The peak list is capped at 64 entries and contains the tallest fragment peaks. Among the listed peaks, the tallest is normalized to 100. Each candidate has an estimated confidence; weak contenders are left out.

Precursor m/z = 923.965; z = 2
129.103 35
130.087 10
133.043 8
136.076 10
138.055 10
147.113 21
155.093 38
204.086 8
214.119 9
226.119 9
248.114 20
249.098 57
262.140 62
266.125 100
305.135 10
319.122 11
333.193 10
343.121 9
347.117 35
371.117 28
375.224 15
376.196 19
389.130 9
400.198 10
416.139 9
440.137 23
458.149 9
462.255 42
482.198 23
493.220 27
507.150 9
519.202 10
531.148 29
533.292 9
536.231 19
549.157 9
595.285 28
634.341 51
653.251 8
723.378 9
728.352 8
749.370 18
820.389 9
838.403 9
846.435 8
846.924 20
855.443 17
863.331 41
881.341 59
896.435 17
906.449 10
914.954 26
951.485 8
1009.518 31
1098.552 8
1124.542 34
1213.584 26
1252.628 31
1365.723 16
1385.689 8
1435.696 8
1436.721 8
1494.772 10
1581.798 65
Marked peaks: 147.113 = y1, 262.140 = y2, 375.224 = y3, 462.255 = y4, 533.292 = y5, 634.341 = y6, 749.370 = y7, 896.435 = y8, 1009.518 = y9, 1124.542 = y10, 1252.628 = y11, 1365.723 = y12, 1494.772 = y13, 1581.798 = y14, 266.125 = b2, 482.198 = b4, 595.285 = b5, 723.378 = b6, 838.403 = b7, 951.485 = b8, 1098.552 = b9, 1213.584 = b10, 129.103 = y1-H2O, 130.087 = y1-NH3, 846.435 = y15-H2O++, 846.924 = y15-NH3++, 248.114 = b2-H2O, 249.098 = b2-NH3, 820.389 = b7-H2O, 914.954 = prec-H2O++
ID: HQSELKDIFDTASIDK
Confidence: 99%
Mods: none | Theoretical neutral mass: 1845.9109 Da | Cleavages seen: 14 of 15 | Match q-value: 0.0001 | Protein: Reelin (DPMN_131701, A0A9D4FR46) | Location: 1725-1740 | Taxon: Dreissena polymorpha | Order taken from the database: H1-Q2

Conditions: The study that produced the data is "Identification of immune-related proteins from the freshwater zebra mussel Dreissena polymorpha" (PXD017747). The sample was obtained from Dreissena polymorpha. The protease here was trypsin. Tandem mass spectra were obtained on Q Exactive HF.